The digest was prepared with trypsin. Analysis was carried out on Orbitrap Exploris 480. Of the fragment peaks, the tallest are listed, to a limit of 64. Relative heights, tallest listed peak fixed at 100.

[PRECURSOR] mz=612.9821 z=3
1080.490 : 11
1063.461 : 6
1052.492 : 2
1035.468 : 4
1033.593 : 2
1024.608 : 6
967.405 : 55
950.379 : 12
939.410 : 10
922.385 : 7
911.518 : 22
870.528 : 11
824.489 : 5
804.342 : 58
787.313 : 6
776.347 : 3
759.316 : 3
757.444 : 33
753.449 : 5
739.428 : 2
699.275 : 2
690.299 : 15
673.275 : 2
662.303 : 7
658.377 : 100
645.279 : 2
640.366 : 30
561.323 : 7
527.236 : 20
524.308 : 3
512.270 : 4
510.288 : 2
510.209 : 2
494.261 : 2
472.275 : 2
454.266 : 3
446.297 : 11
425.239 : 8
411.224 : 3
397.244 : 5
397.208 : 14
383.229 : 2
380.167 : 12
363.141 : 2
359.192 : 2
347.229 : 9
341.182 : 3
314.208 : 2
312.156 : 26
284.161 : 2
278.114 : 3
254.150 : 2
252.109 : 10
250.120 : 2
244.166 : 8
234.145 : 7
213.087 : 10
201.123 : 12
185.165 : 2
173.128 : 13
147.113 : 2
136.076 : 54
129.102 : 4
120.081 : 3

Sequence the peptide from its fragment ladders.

The precursor's neutral mass is 1835.924 Da, given m/z 612.9821 and charge 3+.

y ions: C-terminus first, starting mass water plus a proton (19.018):
y1 147.113: +128.095 = K
y2 234.145: +87.032 = S
y3 347.229: +113.084 = L/I
y4 446.297: +99.068 = V
y5 561.323: +115.026 = D
y6 658.377: +97.054 = P
y7 757.444: +99.067 = V
y8 870.528: +113.084 = L/I
y9 1033.593: +163.065 = Y
Taking the last y ion from MH+ leaves 803.34 = a gap of unknown composition

The b series goes from the N-terminus, and its starting value is a proton (1.007):
b2 252.109: +251.102 = maybe H + N; order not shown
b3 380.167: +128.058 = Q
b4 527.236: +147.069 = F
b5 690.299: +163.063 = Y
b6 804.342: +114.043 = N
b7 967.405: +163.063 = Y
b8 1080.490: +113.085 = L/I

Putting the steps together: <gap 251.102>QFYNYLVPDVLSK. This is not a full sequence. Read L as L or I.

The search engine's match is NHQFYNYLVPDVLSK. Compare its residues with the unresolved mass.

251.102: NH, 251.102 by calculation
Whole peptide: calculated 1835.921 Da, measured 1835.924.

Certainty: 0.99
What each peak is:
147.11 → y1 +K
234.15 → y2 +S
347.23 → y3 +L
446.30 → y4 +V
561.32 → y5 +D
658.38 → y6 +P
757.44 → y7 +V
870.53 → y8 +L
1033.59 → y9 +Y
252.11 → b2 +NH
380.17 → b3 +Q
527.24 → b4 +F
690.30 → b5 +Y
804.34 → b6 +N
967.41 → b7 +Y
1080.49 → b8 +L
129.10 → y1-H2O
640.37 → y6-H2O
739.43 → y7-H2O
363.14 → b3-NH3
510.21 → b4-NH3
673.28 → b5-NH3
787.31 → b6-NH3
950.38 → b7-NH3
1063.46 → b8-NH3
662.30 → a5
776.35 → a6
939.41 → a7
1052.49 → a8
213.09 → PD internal
250.12 → YN-CO internal
278.11 → YN internal
312.16 → VPD internal
411.22 → VPDV internal
425.24 → LVPD internal
512.27 → PDVLS internal
120.08 → F immonium
136.08 → Y immonium
Probable second peptide in the scan: SLISAIPIADPK (2+), giving b2 201.12, y2 244.17, b3 314.21, y3 359.19, b5 472.28, y7 753.45, y8 824.49, y9 911.52, y10 1024.61